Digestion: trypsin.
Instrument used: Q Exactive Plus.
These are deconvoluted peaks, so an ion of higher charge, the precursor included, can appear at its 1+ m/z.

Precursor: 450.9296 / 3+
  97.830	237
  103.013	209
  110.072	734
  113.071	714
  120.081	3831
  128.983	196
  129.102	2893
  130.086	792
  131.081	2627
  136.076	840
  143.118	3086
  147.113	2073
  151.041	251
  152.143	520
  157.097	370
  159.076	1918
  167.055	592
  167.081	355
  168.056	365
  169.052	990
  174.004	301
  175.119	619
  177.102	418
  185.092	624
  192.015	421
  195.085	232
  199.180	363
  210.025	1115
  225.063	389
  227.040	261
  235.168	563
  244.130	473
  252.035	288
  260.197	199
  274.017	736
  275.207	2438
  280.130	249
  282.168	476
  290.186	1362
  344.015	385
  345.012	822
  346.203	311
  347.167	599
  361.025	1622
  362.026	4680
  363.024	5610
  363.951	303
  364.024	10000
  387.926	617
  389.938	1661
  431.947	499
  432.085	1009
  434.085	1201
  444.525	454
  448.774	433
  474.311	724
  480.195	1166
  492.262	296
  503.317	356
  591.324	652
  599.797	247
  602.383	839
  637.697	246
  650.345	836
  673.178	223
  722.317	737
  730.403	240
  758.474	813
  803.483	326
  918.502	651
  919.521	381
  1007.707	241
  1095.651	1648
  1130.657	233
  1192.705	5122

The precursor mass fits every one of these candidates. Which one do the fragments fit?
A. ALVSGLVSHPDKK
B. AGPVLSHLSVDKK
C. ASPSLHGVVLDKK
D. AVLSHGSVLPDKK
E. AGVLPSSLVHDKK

C - ASPSLHGVVLDKK. Count the b and y ions that match: 2 for A, 2 for B, 8 for C, 2 for D and 2 for E.

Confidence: confident, 99%
Identified fragments:
110.072 imm. H
129.102 y1-H2O
130.086 y1-NH3
131.081 a2
147.113 y1
159.076 b2
275.207 y2
503.317 y4
591.324 internal PSLHGV
602.383 y5
758.474 y7
1095.651 y10
1192.705 y11